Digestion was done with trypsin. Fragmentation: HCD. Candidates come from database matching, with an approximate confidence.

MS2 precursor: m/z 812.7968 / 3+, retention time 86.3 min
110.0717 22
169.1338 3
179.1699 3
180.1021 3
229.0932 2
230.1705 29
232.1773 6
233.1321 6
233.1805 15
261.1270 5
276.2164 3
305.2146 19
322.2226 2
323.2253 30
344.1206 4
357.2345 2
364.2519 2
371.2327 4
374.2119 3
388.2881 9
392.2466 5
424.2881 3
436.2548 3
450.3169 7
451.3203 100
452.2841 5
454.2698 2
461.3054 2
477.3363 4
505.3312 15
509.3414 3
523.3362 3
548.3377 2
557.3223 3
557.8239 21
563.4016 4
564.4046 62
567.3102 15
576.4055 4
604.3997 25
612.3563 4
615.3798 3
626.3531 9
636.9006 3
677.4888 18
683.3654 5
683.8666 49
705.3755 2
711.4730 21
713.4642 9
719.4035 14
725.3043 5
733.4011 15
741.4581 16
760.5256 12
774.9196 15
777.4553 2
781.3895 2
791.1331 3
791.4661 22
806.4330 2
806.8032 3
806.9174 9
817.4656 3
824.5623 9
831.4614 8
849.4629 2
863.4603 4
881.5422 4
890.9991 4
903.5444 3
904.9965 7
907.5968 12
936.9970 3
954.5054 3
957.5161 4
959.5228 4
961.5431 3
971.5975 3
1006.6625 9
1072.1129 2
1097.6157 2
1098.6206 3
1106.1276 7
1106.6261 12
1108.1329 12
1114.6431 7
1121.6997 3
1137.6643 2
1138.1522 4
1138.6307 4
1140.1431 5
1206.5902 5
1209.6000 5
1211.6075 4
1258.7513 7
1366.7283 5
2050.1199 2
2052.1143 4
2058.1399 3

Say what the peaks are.
451.3203: y1
564.4046: y2
711.4730: y3
824.5623: y4
971.5975: y5
452.2841: b1
567.3102: b2
1114.6431: b4
557.8239: b4++
626.3531: b5++
1366.7283: b6
683.8666: b6++
733.4011: b7++
806.9174: b8++
863.4603: b9++
936.9970: b10++
907.5968: y5-CH4SO
1006.6625: y6-CH4SO
1258.7513: y8-CH4SO
1097.6157: b4-NH3
424.2881: a1
791.4661: p-CH4SO+++
233.1321: int M(ox)L-CO
261.1270: int M(ox)L
548.3377: int DK(tmtpro)
110.0717: H immonium
305.2146: intact tag

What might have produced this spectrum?
1) (tmtpro)-FDK(tmtpro)DHDVM(ox)LFLK(tmtpro) (confidence 99%)

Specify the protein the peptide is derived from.
Ubiquitin carboxyl-terminal hydrolase 7 (USP7, Q93009, Homo sapiens), residues 679 to 690.

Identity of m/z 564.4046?
Identity of m/z 564.4046: y2 - the last 2 residues (LK), charge 1+.

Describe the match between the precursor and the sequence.
The deviation from the calculated m/z of 812.7974 is -0.8 ppm.

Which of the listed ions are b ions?
b1, b2, b4, b5, b6, b7, b8, b9 and b10.